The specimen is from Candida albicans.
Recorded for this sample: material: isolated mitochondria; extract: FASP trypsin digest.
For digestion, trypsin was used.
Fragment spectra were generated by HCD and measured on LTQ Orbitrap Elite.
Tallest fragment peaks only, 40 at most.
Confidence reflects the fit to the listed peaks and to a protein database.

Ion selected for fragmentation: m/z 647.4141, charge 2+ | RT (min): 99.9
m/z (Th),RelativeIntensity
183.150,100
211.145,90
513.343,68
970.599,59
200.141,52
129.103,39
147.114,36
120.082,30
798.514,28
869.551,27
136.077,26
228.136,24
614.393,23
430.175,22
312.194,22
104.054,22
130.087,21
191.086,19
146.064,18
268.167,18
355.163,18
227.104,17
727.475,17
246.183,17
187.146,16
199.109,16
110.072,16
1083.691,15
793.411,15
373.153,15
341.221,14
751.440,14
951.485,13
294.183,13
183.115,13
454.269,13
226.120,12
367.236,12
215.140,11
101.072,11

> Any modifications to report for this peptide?
No reportable modification.

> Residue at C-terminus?
K, that is, lysine.

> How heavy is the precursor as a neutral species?
1292.814 Da, where the mass equals 2 times (m/z − 1.00728).

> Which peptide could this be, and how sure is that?
LPITAAITPGIVK, secure, 99%

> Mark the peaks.
y1 147.114 | y2 246.183 | y5 513.343 | y6 614.393 | y7 727.475 | y8 798.514 | y9 869.551 | y10 970.599 | y11 1083.691 | b2 211.145 | y1-H2O 129.103 | y1-NH3 130.087 | a2 183.150 | internal-IT-CO 187.146 | internal-TP 199.109 | internal-IT 215.140 | internal-PGI 268.167 | internal-PIT-H2O 294.183 | internal-PIT 312.194 | internal-PGIV 367.236 | internal-PITAA 454.269

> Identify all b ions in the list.
b2.